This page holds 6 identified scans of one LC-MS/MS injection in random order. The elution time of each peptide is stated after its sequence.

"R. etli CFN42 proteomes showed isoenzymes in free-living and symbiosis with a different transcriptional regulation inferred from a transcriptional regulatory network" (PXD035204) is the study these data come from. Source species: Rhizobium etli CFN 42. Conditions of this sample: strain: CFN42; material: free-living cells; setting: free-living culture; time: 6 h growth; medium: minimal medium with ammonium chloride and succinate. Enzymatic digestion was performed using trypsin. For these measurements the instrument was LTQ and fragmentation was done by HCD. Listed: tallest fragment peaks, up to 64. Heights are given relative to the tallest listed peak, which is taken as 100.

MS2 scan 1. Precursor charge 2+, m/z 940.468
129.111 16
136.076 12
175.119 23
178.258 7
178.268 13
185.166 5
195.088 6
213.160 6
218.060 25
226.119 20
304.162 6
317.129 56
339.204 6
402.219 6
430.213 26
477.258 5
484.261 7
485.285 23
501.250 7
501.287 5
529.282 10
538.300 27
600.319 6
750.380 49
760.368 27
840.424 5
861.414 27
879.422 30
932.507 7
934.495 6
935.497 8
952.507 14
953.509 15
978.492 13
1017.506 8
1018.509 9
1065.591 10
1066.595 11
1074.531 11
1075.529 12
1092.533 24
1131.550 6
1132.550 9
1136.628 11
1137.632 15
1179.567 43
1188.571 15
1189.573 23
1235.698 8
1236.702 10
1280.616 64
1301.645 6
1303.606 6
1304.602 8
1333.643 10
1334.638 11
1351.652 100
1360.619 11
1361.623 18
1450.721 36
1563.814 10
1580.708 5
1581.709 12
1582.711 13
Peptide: GC(cam)VLVATSNVEPDSLYR (high, 99%)
What each peak is: 1351.652 [y12+], 1280.616 [y11+], 317.129 [b3+], 750.380 [y6+], 1179.567 [y10+], 1450.721 [y13+], 879.422 [y7+], 861.414 [y7-H2O+], 538.300 [y4+], 430.213 [b4+], 218.060 [b2+], 1092.533 [y9+], 175.119 [y1+], 978.492 [y8+], 136.076 [imm Y], 1075.529 [y9-H2O+ iso1], 1334.638 [y12-H2O+ iso1], 1074.531 [y9-H2O+], 1333.643 [y12-H2O+], 1563.814 [y14+], 529.282 [b5+], 213.160 [VL internal], 402.219 [a4+], 600.319 [b6+], 501.287 [a5+], 185.166 [VL-CO internal]
Eluted at 124.9 min

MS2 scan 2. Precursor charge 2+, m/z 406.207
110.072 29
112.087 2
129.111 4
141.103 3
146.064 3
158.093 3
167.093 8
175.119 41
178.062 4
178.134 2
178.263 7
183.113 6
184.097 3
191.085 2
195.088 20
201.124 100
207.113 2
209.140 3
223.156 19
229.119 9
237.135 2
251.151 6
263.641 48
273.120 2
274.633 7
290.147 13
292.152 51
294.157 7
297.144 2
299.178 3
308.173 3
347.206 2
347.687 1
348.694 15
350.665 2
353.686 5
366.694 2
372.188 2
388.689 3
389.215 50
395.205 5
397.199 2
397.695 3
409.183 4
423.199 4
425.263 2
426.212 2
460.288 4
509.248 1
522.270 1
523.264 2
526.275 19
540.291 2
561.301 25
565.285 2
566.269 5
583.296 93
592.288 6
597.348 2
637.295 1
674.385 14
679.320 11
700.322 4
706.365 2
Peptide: DLGHVDR (high, 99%)
What each peak is: 201.124 [a2+], 583.296 [y5+], 292.152 [y5++], 389.215 [y3+], 263.641 [y4++], 175.119 [y1+], 110.072 [imm H], 195.088 [GH internal], 526.275 [y4+], 348.694 [y6++], 290.147 [y2+], 229.119 [b2+], 167.093 [GH-CO internal], 294.157 [GHV internal], 566.269 [y5-NH3+], 395.205 [a4+], 423.199 [b4+], 409.183 [GHVD internal], 158.093 [y1-NH3+], 397.695 [p-NH3++], 308.173 [LGH internal], 209.140 [HV-CO internal], 372.188 [y3-NH3+], 237.135 [HV internal], 273.120 [y2-NH3+], 112.087 [imm R-NH3], 397.199 [p-H2O++], 565.285 [y5-H2O+], 522.270 [b5+], 509.248 [y4-NH3+], 637.295 [b6+]
Eluted at 30.6 min

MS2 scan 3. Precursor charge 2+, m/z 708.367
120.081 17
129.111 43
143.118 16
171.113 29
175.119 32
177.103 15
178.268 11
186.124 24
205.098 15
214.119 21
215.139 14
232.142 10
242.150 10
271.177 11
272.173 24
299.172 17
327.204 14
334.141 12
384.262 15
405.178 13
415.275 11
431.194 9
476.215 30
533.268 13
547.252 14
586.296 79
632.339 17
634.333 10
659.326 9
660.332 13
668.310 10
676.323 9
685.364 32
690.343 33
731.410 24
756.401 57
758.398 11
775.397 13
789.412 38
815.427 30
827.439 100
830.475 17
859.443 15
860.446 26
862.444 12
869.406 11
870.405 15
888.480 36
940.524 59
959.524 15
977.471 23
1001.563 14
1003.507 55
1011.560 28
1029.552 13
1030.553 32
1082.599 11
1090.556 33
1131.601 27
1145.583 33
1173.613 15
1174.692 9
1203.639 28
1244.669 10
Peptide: GFEAAIAAVPGAEGR (high, 99%)
What each peak is: 827.439 [y9+], 586.296 [y6+], 940.524 [y10+], 756.401 [y8+], 175.119 [y1+], 685.364 [y7+], 476.215 [b5+], 1011.560 [y11+], 120.081 [imm F], 632.339 [a7+], 205.098 [b2+], 177.103 [a2+], 327.204 [AAIA internal], 405.178 [b4+], 660.332 [b7+], 334.141 [b3+], 1082.599 [y12+], 242.150 [AAV internal], 232.142 [y2+]
Eluted at 119.7 min

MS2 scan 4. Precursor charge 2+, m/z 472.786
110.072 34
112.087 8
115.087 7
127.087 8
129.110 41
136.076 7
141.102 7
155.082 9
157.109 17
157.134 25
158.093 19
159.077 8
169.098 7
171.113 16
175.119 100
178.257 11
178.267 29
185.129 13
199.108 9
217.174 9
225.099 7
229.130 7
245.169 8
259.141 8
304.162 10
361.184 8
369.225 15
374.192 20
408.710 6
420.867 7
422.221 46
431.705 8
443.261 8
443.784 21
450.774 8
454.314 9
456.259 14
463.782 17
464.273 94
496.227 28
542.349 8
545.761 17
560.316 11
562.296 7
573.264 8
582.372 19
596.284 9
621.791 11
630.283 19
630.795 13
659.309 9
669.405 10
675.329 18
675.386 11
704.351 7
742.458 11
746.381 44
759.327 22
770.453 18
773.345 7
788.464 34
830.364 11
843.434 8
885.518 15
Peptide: RLLAQSTR (high, 99%)
What each peak is: 175.119 [y1+], 464.273 [p-NH3++], 788.464 [y7+], 158.093 [y1-NH3+], 582.372 [b5+], 770.453 [b7+], 157.109 [y1-H2O+], 463.782 [p-H2O++], 742.458 [a7+], 675.386 [y6+], 669.405 [b6+], 454.314 [b4+], 112.087 [imm R-NH3], 259.141 [y2-NH3+], 562.296 [y5+]
Eluted at 31.9 min

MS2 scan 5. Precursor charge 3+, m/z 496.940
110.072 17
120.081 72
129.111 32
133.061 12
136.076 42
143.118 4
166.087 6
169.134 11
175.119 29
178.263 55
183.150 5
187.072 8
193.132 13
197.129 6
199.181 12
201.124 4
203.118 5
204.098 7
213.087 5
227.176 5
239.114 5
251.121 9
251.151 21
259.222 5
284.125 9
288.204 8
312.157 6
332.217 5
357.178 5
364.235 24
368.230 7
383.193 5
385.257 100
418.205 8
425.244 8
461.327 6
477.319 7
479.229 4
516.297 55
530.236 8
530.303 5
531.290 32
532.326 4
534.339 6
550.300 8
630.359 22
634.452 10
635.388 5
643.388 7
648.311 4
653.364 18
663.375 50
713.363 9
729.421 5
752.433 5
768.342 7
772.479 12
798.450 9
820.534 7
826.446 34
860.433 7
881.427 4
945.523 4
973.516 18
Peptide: LHIIGEYFMPIR (high, 99%)
What each peak is: 385.257 [y3+], 120.081 [imm F], 516.297 [y4+], 136.076 [imm Y], 826.446 [b7+], 175.119 [y1+], 364.235 [b3+], 251.151 [b2+], 973.516 [b8+], 110.072 [imm H], 193.132 [y3++], 199.181 [II-CO internal], 798.450 [a7+], 187.072 [GE internal], 288.204 [y2+], 477.319 [b4+], 368.230 [y3-NH3+], 534.339 [b5+], 227.176 [II internal], 945.523 [a8+]
Eluted at 143.1 min

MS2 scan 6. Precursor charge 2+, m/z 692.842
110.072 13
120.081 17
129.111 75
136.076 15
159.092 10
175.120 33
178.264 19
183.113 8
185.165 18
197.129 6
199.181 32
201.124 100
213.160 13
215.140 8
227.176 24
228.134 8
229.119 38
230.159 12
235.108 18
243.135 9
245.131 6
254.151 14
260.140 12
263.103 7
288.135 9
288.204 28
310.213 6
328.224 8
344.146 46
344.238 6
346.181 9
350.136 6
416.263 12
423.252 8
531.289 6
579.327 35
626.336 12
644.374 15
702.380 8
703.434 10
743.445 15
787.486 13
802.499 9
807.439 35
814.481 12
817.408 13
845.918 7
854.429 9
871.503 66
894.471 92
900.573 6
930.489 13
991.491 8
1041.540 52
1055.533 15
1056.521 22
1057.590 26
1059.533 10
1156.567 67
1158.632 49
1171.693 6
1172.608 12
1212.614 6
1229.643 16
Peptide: DLDFSDIYQLR (high, 99%)
What each peak is: 201.124 [a2+], 894.471 [y7+], 1156.567 [y9+], 1041.540 [y8+], 344.146 [b3+], 229.119 [b2+], 807.439 [y6+], 579.327 [y4+], 175.120 [y1+], 288.204 [y2+], 235.108 [FS internal], 120.081 [imm F], 136.076 [imm Y], 416.263 [y3+], 263.103 [DF internal], 350.136 [DFS internal]
Eluted at 167.4 min